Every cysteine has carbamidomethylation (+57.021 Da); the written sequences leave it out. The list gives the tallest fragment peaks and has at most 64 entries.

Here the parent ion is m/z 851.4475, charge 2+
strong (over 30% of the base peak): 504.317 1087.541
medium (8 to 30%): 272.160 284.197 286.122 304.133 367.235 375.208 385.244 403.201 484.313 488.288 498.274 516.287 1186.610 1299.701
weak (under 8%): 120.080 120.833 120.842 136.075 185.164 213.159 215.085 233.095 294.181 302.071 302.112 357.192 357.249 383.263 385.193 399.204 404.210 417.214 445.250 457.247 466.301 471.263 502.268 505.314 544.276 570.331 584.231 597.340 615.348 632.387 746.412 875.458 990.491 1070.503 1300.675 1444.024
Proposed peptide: MTAVLVPDENGAPLFK (prob. 99%)
Error: -0.2 ppm
Bonds covered: 11 of 15
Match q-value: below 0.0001
Protein match: Peptide deformylase (def, A0A3Q8CYS6)
Position in protein: 72-87
Species: Liquorilactobacillus hordei
Observed mass: 1700.880 Da
Residues the ladder does not order: M1-T2, G11-A12, P13-L14, F15-K16
Labelled peaks: [(120.08, "Imm-F"), (185.16, "int VL-CO"), (213.16, "int VL"), (215.09, "b_2-H2O+"), (233.10, "b_2+"), (272.16, "int TAV"), (284.20, "int AVL"), (286.12, "b_3-H2O+"), (294.18, "y_2+"), (304.13, "b_3+"), (375.21, "a_4+"), (383.26, "int AVLV"), (385.19, "b_4-H2O+"), (385.24, "int TAVL"), (403.20, "b_4+"), (488.29, "a_5+"), (498.27, "b_5-H2O+"), (504.32, "y_4+"), (516.29, "b_5+"), (544.28, "y_10++"), (584.23, "int PDENGA"), (597.34, "b_6-H2O+"), (615.35, "b_6+"), (632.39, "y_6+"), (746.41, "y_7+"), (875.46, "y_8+"), (990.49, "y_9+"), (1070.50, "b_10+"), (1087.54, "y_10+"), (1186.61, "y_11+"), (1299.70, "y_12+")]

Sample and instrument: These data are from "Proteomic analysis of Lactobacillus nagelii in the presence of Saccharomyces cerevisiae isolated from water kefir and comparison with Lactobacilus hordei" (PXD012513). The sample: organism: Liquorilactobacillus hordei; strain: TMW 1.1822; material: whole culture cells; treatment: none (single culture); time: 10 hour; medium: water kefir medium. The proteins underwent trypsin digestion. MS2 spectra: HCD, acquired on Q Exactive HF.